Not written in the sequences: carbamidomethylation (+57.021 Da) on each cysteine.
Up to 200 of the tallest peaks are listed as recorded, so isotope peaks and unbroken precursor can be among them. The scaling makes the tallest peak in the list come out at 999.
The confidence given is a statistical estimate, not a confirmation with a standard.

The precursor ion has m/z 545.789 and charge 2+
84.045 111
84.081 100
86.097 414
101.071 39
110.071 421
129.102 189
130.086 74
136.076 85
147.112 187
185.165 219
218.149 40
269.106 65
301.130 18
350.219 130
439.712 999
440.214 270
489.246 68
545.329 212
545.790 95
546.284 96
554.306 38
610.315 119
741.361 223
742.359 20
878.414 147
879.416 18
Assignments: y7++ = 439.712 | immonium H = 110.071 | immonium L/I = 86.097 | y7++ isotope = 440.214 | y6 = 741.361 | a2 = 185.165 | y1-H2O = 129.102 | y1 = 147.112 | y7 = 878.414 | b3 = 350.219 | y5 = 610.315 | immonium Q-NH3 = 84.045 | immonium K-NH3 = 84.081 | precursor++ = 545.790 | immonium Y = 136.076 | y1-NH3 = 130.086 | y8++ = 489.246 | HM internal = 269.106 | y2 = 218.149 | immonium Q = 101.071 | y6 isotope = 742.359 | y7 isotope = 879.416
Proposed sequence: LVHMTQYAK
Assignment confidence: confident
Mods: none | Molecular formula: C49H79N13O13S | Matched intensity: 92% | Bond coverage: 6 of 8 | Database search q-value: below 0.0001 | Source protein: Spermidine/putrescine import ATP-binding protein PotA (spuF, Q88CK1) | Protein positions: 139-147 | Species: Pseudomonas putida | Neutral mass: 1089.563 Da | Stretches of unproven order: T5-Y7

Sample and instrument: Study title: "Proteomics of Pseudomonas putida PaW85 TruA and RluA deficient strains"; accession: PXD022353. The sample material stems from Pseudomonas putida KT2440. Recorded for this sample: strain: PaW85 (KT2440 isogenic); material: whole cells; genotype: wild type; medium: M9 glucose + casamino acids; time: mid-log phase. Proteins were proteolysed with trypsin. Analysis was carried out on LTQ Orbitrap XL.